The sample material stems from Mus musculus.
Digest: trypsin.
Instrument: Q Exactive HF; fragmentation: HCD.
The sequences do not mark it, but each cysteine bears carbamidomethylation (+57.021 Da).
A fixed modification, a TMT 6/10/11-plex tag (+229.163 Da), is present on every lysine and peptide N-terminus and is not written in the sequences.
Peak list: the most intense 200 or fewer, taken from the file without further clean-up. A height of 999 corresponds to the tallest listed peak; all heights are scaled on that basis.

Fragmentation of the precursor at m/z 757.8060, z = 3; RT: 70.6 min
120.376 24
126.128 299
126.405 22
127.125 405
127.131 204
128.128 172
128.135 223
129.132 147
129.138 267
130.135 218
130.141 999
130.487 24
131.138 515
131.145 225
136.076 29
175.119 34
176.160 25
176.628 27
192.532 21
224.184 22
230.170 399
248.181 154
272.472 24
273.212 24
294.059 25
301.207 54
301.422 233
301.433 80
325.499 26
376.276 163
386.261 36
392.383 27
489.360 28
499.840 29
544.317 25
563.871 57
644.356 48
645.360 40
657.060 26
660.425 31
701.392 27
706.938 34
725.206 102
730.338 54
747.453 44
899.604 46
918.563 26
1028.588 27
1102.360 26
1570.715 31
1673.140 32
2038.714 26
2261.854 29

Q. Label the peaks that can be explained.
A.
126.128  reporter ion
127.125  reporter ion
127.131  reporter ion
128.128  reporter ion
128.135  reporter ion
129.132  reporter ion
129.138  reporter ion
130.135  reporter ion
130.141  reporter ion
131.138  reporter ion
131.145  reporter ion
230.170  tag ion
273.212  a1
301.207  b1
376.276  y1
489.360  y2
499.840  b5++
563.871  b6++
660.425  y4
747.453  y5
899.604  b4
1028.588  y8-H2O

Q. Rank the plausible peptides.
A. ALKQVQVEGLSGNIK
Certainty: high, 99%
Competing matches: none

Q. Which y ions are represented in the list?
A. y1, y2, y4 and y5.

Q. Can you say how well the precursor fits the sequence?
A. By calculation the m/z is 757.8050, which means an error of +1.4 ppm.

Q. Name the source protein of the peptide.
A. Glutamate receptor 2 (Gria2, P23819), residues 347 to 361.